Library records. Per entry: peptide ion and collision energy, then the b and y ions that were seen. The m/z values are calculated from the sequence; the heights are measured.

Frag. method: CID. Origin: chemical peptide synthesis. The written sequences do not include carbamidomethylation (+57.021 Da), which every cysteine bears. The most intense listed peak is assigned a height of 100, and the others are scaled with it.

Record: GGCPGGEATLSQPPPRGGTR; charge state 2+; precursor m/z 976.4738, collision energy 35
m/z 275.081 (1) (b3)
m/z 276.167 (1) (y2)
m/z 333.188 (2) (y3)
m/z 372.134 (3) (b4)
m/z 390.210 (18) (y4)
m/z 429.155 (3) (b5)
m/z 486.177 (4) (b6)
m/z 526.783 (3) (y10^2)
m/z 546.311 (2) (y5)
m/z 583.325 (10) (y11^2)
m/z 615.219 (6) (b7)
m/z 633.849 (12) (y12^2)
m/z 643.363 (6) (y6)
m/z 669.368 (100) (y13^2)
m/z 686.256 (8) (b8)
m/z 733.889 (7) (y14^2)
m/z 740.416 (10) (y7)
m/z 762.400 (12) (y15^2)
m/z 781.873 (3) (b16^2)
m/z 787.304 (7) (b9)
m/z 810.383 (4) (b17^2)
m/z 837.469 (78) (y8)
m/z 838.894 (30) (b18^2)
m/z 839.437 (95) (y17^2)
m/z 889.418 (3) (b19^2)
m/z 900.388 (8) (b10)
m/z 919.452 (25) (y18^2)
m/z 947.963 (10) (y19^2)
m/z 965.528 (6) (y9)
m/z 987.420 (4) (b11)
m/z 1052.560 (13) (y10)
m/z 1115.479 (17) (b12)
m/z 1165.644 (6) (y11)
m/z 1212.531 (2) (b13)
m/z 1266.691 (4) (y12)
m/z 1309.584 (2) (b14)
m/z 1337.728 (6) (y13)
m/z 1406.637 (2) (b15)
m/z 1466.771 (1) (y14)
m/z 1562.738 (16) (b16)
m/z 1580.814 (1) (y16)
m/z 1619.760 (2) (b17)
m/z 1676.781 (3) (b18)
m/z 1677.867 (3) (y17)
m/z 1777.829 (11) (b19)

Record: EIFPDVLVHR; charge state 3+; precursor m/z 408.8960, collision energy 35
m/z 156.593 (1) (y2^2)
m/z 175.119 (1) (y1)
m/z 206.127 (1) (y3^2)
m/z 243.134 (1) (b2)
m/z 262.669 (2) (y4^2)
m/z 312.178 (2) (y2)
m/z 312.203 (2) (y5^2)
m/z 369.716 (4) (y6^2)
m/z 390.202 (1) (b3)
m/z 411.246 (1) (y3)
m/z 418.243 (100) (y7^2)
m/z 487.255 (1) (b4)
m/z 491.777 (29) (y8^2)
m/z 524.330 (1) (y4)
m/z 525.785 (1) (b9^2)
m/z 548.319 (1) (y9^2)
m/z 602.282 (1) (b5)
m/z 623.399 (1) (y5)
m/z 701.350 (1) (b6)
m/z 738.426 (1) (y6)
m/z 814.435 (1) (b7)
m/z 835.478 (1) (y7)
m/z 913.503 (1) (b8)

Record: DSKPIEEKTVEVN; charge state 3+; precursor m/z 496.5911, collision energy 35
m/z 133.061 (1) (y1)
m/z 166.084 (1) (b3^2)
m/z 203.066 (1) (b2)
m/z 232.129 (4) (y2)
m/z 271.153 (1) (b5^2)
m/z 331.161 (1) (b3)
m/z 335.674 (1) (b6^2)
m/z 345.195 (1) (y6^2)
m/z 361.172 (3) (y3)
m/z 400.195 (1) (b7^2)
m/z 409.716 (1) (y7^2)
m/z 428.214 (2) (b4)
m/z 460.240 (3) (y4)
m/z 464.243 (2) (b8^2)
m/z 474.238 (2) (y8^2)
m/z 514.767 (2) (b9^2)
m/z 541.298 (6) (b5)
m/z 561.288 (3) (y5)
m/z 564.301 (16) (b10^2)
m/z 579.306 (1) (y10^2)
m/z 628.822 (20) (b11^2)
m/z 643.354 (2) (y11^2)
m/z 670.341 (4) (b6)
m/z 678.356 (100) (b12^2)
m/z 689.383 (1) (y6)
m/z 799.383 (4) (b7)
m/z 818.425 (1) (y7)
m/z 927.478 (1) (b8)
m/z 947.468 (1) (y8)
m/z 1028.526 (1) (b9)
m/z 1060.552 (1) (y9)
m/z 1127.594 (1) (b10)

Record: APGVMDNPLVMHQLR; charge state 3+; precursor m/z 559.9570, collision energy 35
m/z 169.097 (4) (b2)
m/z 175.119 (1) (y1)
m/z 226.119 (5) (b3)
m/z 277.164 (4) (y4^2)
m/z 288.203 (4) (y2)
m/z 325.187 (13) (b4)
m/z 342.684 (6) (y5^2)
m/z 392.218 (7) (y6^2)
m/z 416.262 (9) (y3)
m/z 448.760 (3) (y7^2)
m/z 456.228 (5) (b5)
m/z 497.287 (10) (y8^2)
m/z 553.320 (17) (y4)
m/z 554.308 (6) (y9^2)
m/z 571.254 (2) (b6)
m/z 611.822 (35) (y10^2)
m/z 631.805 (3) (b12^2)
m/z 677.342 (92) (y11^2)
m/z 684.361 (33) (y5)
m/z 685.297 (28) (b7)
m/z 695.834 (2) (b13^2)
m/z 726.876 (21) (y12^2)
m/z 752.376 (2) (b14^2)
m/z 755.387 (100) (y13^2)
m/z 782.350 (1) (b8)
m/z 783.429 (26) (y6)
m/z 803.913 (6) (y14^2)
m/z 895.434 (7) (b9)
m/z 896.513 (5) (y7)
m/z 993.566 (4) (y8)
m/z 994.503 (6) (b10)
m/z 1107.609 (1) (y9)
m/z 1125.543 (2) (b11)
m/z 1222.636 (1) (y10)
m/z 1262.602 (1) (b12)
m/z 1353.677 (1) (y11)

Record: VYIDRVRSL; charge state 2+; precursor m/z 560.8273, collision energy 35
m/z 219.134 (3) (y2)
m/z 263.139 (19) (b2)
m/z 315.706 (100) (y5^2)
m/z 324.179 (1) (b5^2)
m/z 373.219 (4) (y6^2)
m/z 375.235 (9) (y3)
m/z 376.223 (2) (b3)
m/z 429.761 (8) (y7^2)
m/z 451.764 (32) (b7^2)
m/z 474.303 (14) (y4)
m/z 491.250 (4) (b4)
m/z 495.280 (16) (b8^2)
m/z 511.293 (6) (y8^2)
m/z 630.405 (6) (y5)
m/z 647.351 (6) (b5)
m/z 745.432 (2) (y6)
m/z 746.420 (15) (b6)
m/z 858.516 (1) (y7)
m/z 902.521 (1) (b7)
m/z 989.553 (1) (b8)
m/z 1021.579 (1) (y8)

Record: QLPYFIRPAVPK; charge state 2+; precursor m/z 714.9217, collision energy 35
m/z 242.150 (3) (b2)
m/z 244.166 (14) (y2)
m/z 334.216 (1) (y6^2)
m/z 339.203 (1) (b3)
m/z 343.234 (1) (y3)
m/z 414.271 (1) (y4)
m/z 502.266 (1) (b4)
m/z 508.290 (1) (b8^2)
m/z 511.324 (6) (y5)
m/z 545.824 (1) (y9^2)
m/z 593.343 (3) (b10^2)
m/z 594.350 (100) (y10^2)
m/z 641.869 (3) (b11^2)
m/z 649.334 (3) (b5)
m/z 650.892 (3) (y11^2)
m/z 667.425 (8) (y6)
m/z 762.419 (2) (b6)
m/z 780.509 (7) (y7)
m/z 918.520 (4) (b7)
m/z 927.577 (6) (y8)
m/z 1015.572 (1) (b8)
m/z 1086.609 (1) (b9)
m/z 1090.641 (2) (y9)
m/z 1185.678 (21) (b10)
m/z 1187.693 (39) (y10)
m/z 1282.731 (1) (b11)
m/z 1300.778 (1) (y11)

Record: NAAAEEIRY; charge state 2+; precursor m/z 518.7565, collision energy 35
m/z 182.081 (8) (y1)
m/z 186.087 (35) (b2)
m/z 257.124 (45) (b3)
m/z 328.162 (28) (b4)
m/z 338.182 (31) (y2)
m/z 355.179 (1) (y5^2)
m/z 390.698 (1) (y6^2)
m/z 426.217 (4) (y7^2)
m/z 428.220 (73) (b8^2)
m/z 451.266 (21) (y3)
m/z 457.204 (13) (b5)
m/z 461.735 (4) (y8^2)
m/z 580.309 (31) (y4)
m/z 586.247 (10) (b6)
m/z 699.331 (14) (b7)
m/z 709.352 (62) (y5)
m/z 780.389 (100) (y6)
m/z 851.426 (75) (y7)
m/z 855.432 (28) (b8)
m/z 922.463 (1) (y8)

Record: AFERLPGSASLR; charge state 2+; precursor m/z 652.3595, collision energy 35
m/z 219.113 (3) (b2)
m/z 288.203 (2) (y2)
m/z 344.193 (3) (y7^2)
m/z 348.155 (2) (b3)
m/z 357.700 (1) (b6^2)
m/z 375.235 (3) (y3)
m/z 386.211 (1) (b7^2)
m/z 446.272 (3) (y4)
m/z 465.246 (1) (b9^2)
m/z 478.785 (79) (y9^2)
m/z 504.257 (26) (b4)
m/z 508.762 (3) (b10^2)
m/z 533.304 (3) (y5)
m/z 543.307 (5) (y10^2)
m/z 565.304 (2) (b11^2)
m/z 590.326 (8) (y6)
m/z 616.841 (5) (y11^2)
m/z 617.341 (22) (b5)
m/z 687.378 (100) (y7)
m/z 714.393 (2) (b6)
m/z 771.415 (3) (b7)
m/z 800.462 (48) (y8)
m/z 858.447 (4) (b8)
m/z 929.484 (10) (b9)
m/z 956.564 (1) (y9)
m/z 1016.516 (16) (b10)
m/z 1085.606 (3) (y10)
m/z 1129.600 (22) (b11)

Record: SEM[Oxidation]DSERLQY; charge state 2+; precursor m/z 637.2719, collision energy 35
m/z 182.081 (1) (y1)
m/z 217.082 (2) (b2)
m/z 310.140 (5) (y2)
m/z 364.117 (2) (b3)
m/z 398.203 (1) (y6^2)
m/z 423.224 (3) (y3)
m/z 426.164 (1) (b7^2)
m/z 455.717 (1) (y7^2)
m/z 479.144 (3) (b4)
m/z 482.706 (10) (b8^2)
m/z 529.235 (23) (y8^2)
m/z 546.735 (100) (b9^2)
m/z 566.176 (2) (b5)
m/z 579.325 (6) (y4)
m/z 593.756 (1) (y9^2)
m/z 695.219 (2) (b6)
m/z 708.367 (4) (y5)
m/z 795.400 (4) (y6)
m/z 851.320 (10) (b7)
m/z 910.427 (7) (y7)
m/z 964.404 (19) (b8)
m/z 1057.462 (4) (y8)
m/z 1092.463 (6) (b9)
m/z 1186.505 (1) (y9)

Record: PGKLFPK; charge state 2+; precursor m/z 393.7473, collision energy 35
m/z 147.113 (14) (y1)
m/z 155.081 (13) (b2)
m/z 244.166 (68) (y2)
m/z 272.168 (1) (b5^2)
m/z 283.176 (38) (b3)
m/z 316.710 (18) (y5^2)
m/z 320.694 (14) (b6^2)
m/z 345.221 (17) (y6^2)
m/z 396.261 (6) (b4)
m/z 504.318 (46) (y4)
m/z 543.329 (100) (b5)
m/z 632.413 (36) (y5)
m/z 640.382 (33) (b6)
m/z 689.434 (92) (y6)

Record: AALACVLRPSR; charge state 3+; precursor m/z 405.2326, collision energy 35
m/z 143.081 (7) (b2)
m/z 175.119 (1) (y1)
m/z 180.106 (1) (y3^2)
m/z 256.166 (3) (b3)
m/z 258.156 (1) (y4^2)
m/z 314.698 (1) (y5^2)
m/z 327.203 (2) (b4)
m/z 359.204 (3) (y3)
m/z 364.232 (1) (y6^2)
m/z 428.247 (3) (b8^2)
m/z 444.248 (9) (y7^2)
m/z 476.773 (1) (b9^2)
m/z 479.766 (19) (y8^2)
m/z 487.233 (1) (b5)
m/z 520.289 (1) (b10^2)
m/z 536.308 (100) (y9^2)
m/z 571.827 (6) (y10^2)
m/z 586.302 (1) (b6)
m/z 628.389 (1) (y5)
m/z 699.386 (1) (b7)
m/z 855.487 (1) (b8)